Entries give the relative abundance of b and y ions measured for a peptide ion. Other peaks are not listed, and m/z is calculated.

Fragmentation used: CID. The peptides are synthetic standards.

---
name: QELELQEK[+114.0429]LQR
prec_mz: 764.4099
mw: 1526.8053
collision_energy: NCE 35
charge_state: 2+
mass: [258.108, 303.178, 371.193, 416.262, 458.254, 500.235, 514.796, 579.317, 613.319, 635.859, 658.399, 677.354, 700.381, 741.378, 787.442, 870.420, 915.501, 1028.585, 1112.558, 1157.627, 1225.642, 1270.711, 1353.701]
ab: [70, 360, 150, 509, 30, 160, 240, 190, 230, 400, 639, 20, 70, 160, 899, 80, 999, 609, 100, 280, 120, 220, 140]
ion: ["b2", "y2", "b3", "y3", "y6++", "b4", "y7++", "y8++", "b5", "y9++", "y4", "b10++", "y10++", "b6", "y5", "b7", "y6", "y7", "b8", "y8", "b9", "y9", "b10"]

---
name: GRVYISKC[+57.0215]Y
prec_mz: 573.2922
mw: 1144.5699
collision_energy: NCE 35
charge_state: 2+
mass: [214.130, 279.123, 313.198, 342.112, 470.207, 476.262, 482.755, 544.781, 557.239, 589.346, 670.323, 676.378, 804.473, 833.386, 932.455]
ab: [20, 90, 10, 450, 80, 70, 769, 20, 150, 250, 40, 160, 999, 20, 20]
ion: ["b2", "y4++", "b3", "y2", "y3", "b4", "b8++", "y8++", "y4", "b5", "y5", "b6", "b7", "y6", "y7"]

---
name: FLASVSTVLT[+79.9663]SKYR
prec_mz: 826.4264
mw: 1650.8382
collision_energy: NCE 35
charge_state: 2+
mass: [261.160, 332.197, 338.182, 419.229, 466.277, 473.742, 518.297, 524.265, 553.309, 567.781, 605.329, 617.316, 657.839, 660.832, 696.350, 706.377, 734.323, 739.371, 752.892, 805.445, 847.407, 918.529, 946.476, 1047.523, 1099.543, 1134.555, 1186.576, 1233.624, 1314.671, 1320.656, 1391.693, 1477.734, 1504.777]
ab: [200, 80, 340, 200, 310, 30, 170, 50, 999, 340, 60, 220, 120, 330, 589, 120, 699, 170, 140, 360, 569, 90, 250, 280, 170, 729, 140, 210, 140, 20, 120, 180, 160]
ion: ["b2", "b3", "y2", "b4", "y3", "y7++", "b5", "y8++", "y4", "y9++", "b6", "y10++", "b12++", "y11++", "y12++", "b7", "y5", "b13++", "y13++", "b8", "y6", "b9", "y7", "y8", "b10", "y9", "b11", "y10", "b12", "y11", "y12", "b13", "y13"]

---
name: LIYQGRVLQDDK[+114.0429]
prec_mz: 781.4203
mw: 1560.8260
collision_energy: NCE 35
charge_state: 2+
mass: [227.175, 261.156, 376.183, 390.239, 415.748, 491.210, 518.297, 522.775, 575.319, 586.805, 593.833, 619.268, 651.346, 668.336, 724.878, 731.420, 732.352, 830.488, 831.421, 943.572, 987.522, 1044.543, 1071.631, 1172.602, 1186.658, 1301.685, 1335.665]
ab: [20, 200, 250, 30, 10, 310, 20, 10, 10, 50, 10, 140, 80, 889, 999, 170, 260, 260, 180, 849, 60, 340, 719, 110, 380, 360, 160]
ion: ["b2", "y1", "y2", "b3", "b7++", "y3", "b4", "y8++", "b5", "y9++", "b10++", "y4", "b11++", "y10++", "y11++", "b6", "y5", "b7", "y6", "b8", "y7", "y8", "b9", "y9", "b10", "b11", "y10"]

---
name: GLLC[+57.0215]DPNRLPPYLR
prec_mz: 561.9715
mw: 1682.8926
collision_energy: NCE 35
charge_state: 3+
mass: [171.113, 274.663, 284.197, 323.190, 379.732, 444.228, 463.729, 520.271, 548.319, 568.798, 620.844, 645.372, 700.859, 757.401, 758.456, 926.451, 1039.535]
ab: [35, 24, 71, 411, 12, 35, 59, 799, 165, 47, 235, 787, 893, 999, 411, 24, 141]
ion: ["b2", "y4++", "b3", "y5++", "y6++", "b4", "b8++", "b9++", "y4", "b10++", "y10++", "y5", "y11++", "y12++", "y6", "b8", "b9"]

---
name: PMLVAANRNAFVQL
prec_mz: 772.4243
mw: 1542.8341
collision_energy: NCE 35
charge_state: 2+
mass: [229.101, 260.160, 342.185, 359.229, 441.253, 484.261, 506.297, 512.290, 519.779, 577.334, 583.327, 593.313, 601.836, 642.848, 658.378, 691.377, 697.370, 706.877, 847.478, 853.471, 961.521, 967.514, 1032.558, 1038.551, 1103.596, 1185.620, 1202.664, 1284.688, 1315.748]
ab: [20, 70, 60, 70, 50, 30, 50, 40, 40, 20, 50, 220, 20, 200, 110, 30, 50, 999, 20, 60, 60, 50, 80, 190, 120, 250, 50, 480, 30]
ion: ["b2", "y2", "b3", "y3", "b4", "b9++", "y4", "b5", "b10++", "y5", "b6", "b11++", "y11++", "b12++", "y12++", "y6", "b7", "b13++", "y7", "b8", "y8", "b9", "y9", "b10", "y10", "b11", "y11", "b12", "y12"]

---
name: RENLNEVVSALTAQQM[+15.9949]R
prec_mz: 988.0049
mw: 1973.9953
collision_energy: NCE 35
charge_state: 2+
mass: [400.194, 627.321, 649.309, 750.356, 756.363, 827.431, 855.432, 863.440, 900.949, 909.954, 934.477, 954.500, 1021.510, 1041.532, 1112.569, 1120.578, 1219.646, 1225.654, 1326.701, 1397.738, 1525.797, 1653.855, 1689.859, 1800.891, 1818.901]
ab: [83, 166, 83, 83, 999, 250, 500, 83, 166, 166, 749, 500, 83, 250, 250, 166, 416, 500, 250, 250, 250, 166, 166, 166, 83]
ion: ["b3", "b5", "y5", "y6", "b6", "b15++", "b7", "y7", "b16++", "y16++", "y8", "b8", "y9", "b9", "b10", "y10", "y11", "b11", "b12", "b13", "b14", "b15", "y15", "b16", "y16"]

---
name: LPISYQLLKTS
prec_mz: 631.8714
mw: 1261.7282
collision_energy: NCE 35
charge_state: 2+
mass: [207.098, 211.144, 281.184, 324.228, 335.193, 345.213, 411.260, 426.745, 448.277, 470.261, 526.803, 528.826, 561.361, 574.324, 575.329, 579.350, 689.419, 702.382, 815.466, 852.483, 928.550, 939.515, 1052.599, 1056.645, 1149.651, 1157.693]
ab: [131, 79, 13, 79, 289, 26, 105, 92, 131, 105, 105, 105, 302, 158, 999, 776, 118, 223, 381, 237, 907, 434, 184, 710, 66, 13]
ion: ["y2", "b2", "y5++", "b3", "y3", "y6++", "b4", "y7++", "y4", "y8++", "y9++", "b9++", "y5", "b5", "y10++", "b10++", "y6", "b6", "b7", "y7", "b8", "y8", "y9", "b9", "y10", "b10"]

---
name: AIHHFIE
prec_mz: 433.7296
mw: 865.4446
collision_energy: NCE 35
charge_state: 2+
mass: [148.060, 185.128, 261.145, 303.661, 322.187, 341.669, 360.203, 398.211, 408.213, 459.246, 545.272, 606.315, 682.331, 719.399]
ab: [320, 80, 213, 120, 67, 226, 999, 53, 40, 107, 67, 453, 306, 773]
ion: ["y1", "b2", "y2", "b5++", "b3", "y5++", "b6++", "y6++", "y3", "b4", "y4", "b5", "y5", "b6"]

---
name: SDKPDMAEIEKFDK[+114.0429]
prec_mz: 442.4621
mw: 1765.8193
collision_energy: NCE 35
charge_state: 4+
mass: [188.595, 203.066, 214.611, 261.156, 262.129, 272.124, 298.496, 326.177, 331.161, 337.644, 341.510, 365.189, 373.163, 376.183, 390.698, 408.869, 415.532, 428.214, 447.240, 464.555, 479.562, 494.226, 502.898, 511.761, 522.261, 523.251, 543.241, 547.280, 558.747, 560.603, 612.800, 651.346, 670.314, 674.281, 718.840, 745.319, 780.389, 874.361, 893.473]
ab: [40, 60, 190, 190, 110, 689, 180, 809, 80, 150, 160, 270, 400, 90, 320, 50, 160, 919, 80, 40, 50, 60, 999, 310, 200, 170, 829, 420, 30, 120, 30, 120, 380, 300, 10, 180, 90, 50, 20]
ion: ["y2++", "b2", "b4++", "y1", "y3++", "b5++", "y6+++", "y4++", "b3", "b6++", "y7+++", "y8+++", "b7++", "y2", "y5++", "y9+++", "b11+++", "b4", "y6++", "b12+++", "y11+++", "b9++", "b13+++", "y7++", "y12+++", "y3", "b5", "y8++", "b10++", "y13+++", "y9++", "y4", "y10++", "b6", "y11++", "b7", "y5", "b8", "y6"]

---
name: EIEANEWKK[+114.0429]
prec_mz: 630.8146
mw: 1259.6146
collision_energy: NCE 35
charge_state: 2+
mass: [243.134, 261.156, 372.177, 389.251, 409.711, 443.214, 445.230, 500.740, 509.751, 557.257, 566.293, 575.330, 686.299, 704.373, 818.416, 872.378, 889.453, 1000.473, 1018.495]
ab: [120, 420, 110, 450, 40, 40, 90, 250, 320, 130, 90, 999, 270, 490, 709, 240, 599, 160, 480]
ion: ["b2", "y1", "b3", "y2", "y5++", "b4", "y6++", "b8++", "y7++", "b5", "y8++", "y3", "b6", "y4", "y5", "b7", "y6", "b8", "y7"]